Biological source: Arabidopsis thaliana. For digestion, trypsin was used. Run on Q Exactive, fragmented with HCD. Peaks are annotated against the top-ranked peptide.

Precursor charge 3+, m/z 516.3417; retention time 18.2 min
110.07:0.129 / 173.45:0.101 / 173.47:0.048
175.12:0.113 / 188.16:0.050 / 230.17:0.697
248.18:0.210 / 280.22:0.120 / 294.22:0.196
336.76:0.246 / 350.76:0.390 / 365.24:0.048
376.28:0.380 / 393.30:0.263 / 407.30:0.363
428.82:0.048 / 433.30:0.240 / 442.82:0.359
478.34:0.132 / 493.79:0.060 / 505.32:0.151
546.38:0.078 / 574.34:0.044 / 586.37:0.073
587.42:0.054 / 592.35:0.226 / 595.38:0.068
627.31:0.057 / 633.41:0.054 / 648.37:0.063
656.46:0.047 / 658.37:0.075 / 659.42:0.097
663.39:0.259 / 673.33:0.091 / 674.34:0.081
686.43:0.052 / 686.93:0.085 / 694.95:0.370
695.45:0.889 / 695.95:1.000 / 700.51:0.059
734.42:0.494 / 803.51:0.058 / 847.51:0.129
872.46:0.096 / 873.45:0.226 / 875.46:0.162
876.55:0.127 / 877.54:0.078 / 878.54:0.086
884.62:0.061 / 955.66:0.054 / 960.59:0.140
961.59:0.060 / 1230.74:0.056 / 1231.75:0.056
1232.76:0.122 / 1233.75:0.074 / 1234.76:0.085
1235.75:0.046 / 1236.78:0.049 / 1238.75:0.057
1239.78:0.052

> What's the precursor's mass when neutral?
The value is 1546.003 Da, the product of (m/z − 1.00728) and 3.

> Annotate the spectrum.
m/z 376.28: y1
m/z 505.32: y2
m/z 592.35: y3
m/z 663.39: y4
m/z 734.42: y5
m/z 847.51: y6
m/z 960.59: y7
m/z 587.42: b1
m/z 294.22: b1(2+)
m/z 700.51: b2
m/z 350.76: b2(2+)
m/z 407.30: b3(2+)
m/z 884.62: b4
m/z 442.82: b4(2+)
m/z 955.66: b5
m/z 478.34: b5(2+)
m/z 586.37: b7(2+)
m/z 574.34: y3-H2O
m/z 230.17: cleaved tag

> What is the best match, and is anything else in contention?
* [TMT6plex]-K[TMT6plex]LIAASEK[TMT6plex] (99%)

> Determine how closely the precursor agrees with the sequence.
With a calculated m/z of 516.3427, the error comes to -1.9 ppm.